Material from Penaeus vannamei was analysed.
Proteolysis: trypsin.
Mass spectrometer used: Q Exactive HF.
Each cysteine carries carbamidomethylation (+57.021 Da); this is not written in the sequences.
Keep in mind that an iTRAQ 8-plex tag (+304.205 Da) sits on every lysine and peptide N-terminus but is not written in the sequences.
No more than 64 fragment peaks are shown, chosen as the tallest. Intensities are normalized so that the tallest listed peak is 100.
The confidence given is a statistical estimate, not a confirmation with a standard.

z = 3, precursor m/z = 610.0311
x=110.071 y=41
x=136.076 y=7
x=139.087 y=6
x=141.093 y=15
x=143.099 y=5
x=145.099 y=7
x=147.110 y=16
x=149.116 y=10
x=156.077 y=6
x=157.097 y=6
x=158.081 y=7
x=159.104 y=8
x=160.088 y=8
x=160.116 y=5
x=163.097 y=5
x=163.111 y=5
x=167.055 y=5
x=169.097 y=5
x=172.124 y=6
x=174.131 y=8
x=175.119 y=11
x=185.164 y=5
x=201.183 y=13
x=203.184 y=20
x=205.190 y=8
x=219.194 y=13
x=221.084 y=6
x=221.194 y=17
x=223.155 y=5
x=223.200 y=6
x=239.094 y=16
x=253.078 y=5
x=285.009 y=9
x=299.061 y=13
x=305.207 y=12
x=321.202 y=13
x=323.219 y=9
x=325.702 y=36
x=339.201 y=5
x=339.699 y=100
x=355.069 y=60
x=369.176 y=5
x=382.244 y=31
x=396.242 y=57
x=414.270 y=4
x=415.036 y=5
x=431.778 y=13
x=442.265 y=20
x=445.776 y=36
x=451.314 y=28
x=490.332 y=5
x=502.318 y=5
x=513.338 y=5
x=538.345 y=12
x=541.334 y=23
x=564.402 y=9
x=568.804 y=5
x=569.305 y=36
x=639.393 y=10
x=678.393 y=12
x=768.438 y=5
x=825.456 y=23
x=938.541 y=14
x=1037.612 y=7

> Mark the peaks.
451.314: y1, 538.345: y2, 639.393: y3, 768.438: y4, 825.456: y5, 938.541: y6, 1037.612: y7, 442.265: b1, 541.334: b2, 678.393: b3, 339.699: b3++, 396.242: b4++, 445.776: b5++, 502.318: b6++, 414.270: a1, 513.338: a2, 110.071: imm. H

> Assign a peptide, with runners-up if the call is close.
1) HVHIVIGETSK (99%)

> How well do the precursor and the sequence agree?
The mass error is -6.2 ppm, as the calculated m/z is 610.0349.

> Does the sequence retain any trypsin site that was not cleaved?
Zero missed sites.

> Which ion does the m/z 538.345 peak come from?
It is y2 at m/z 538.345: the last 2 residues (SK), charge 1+.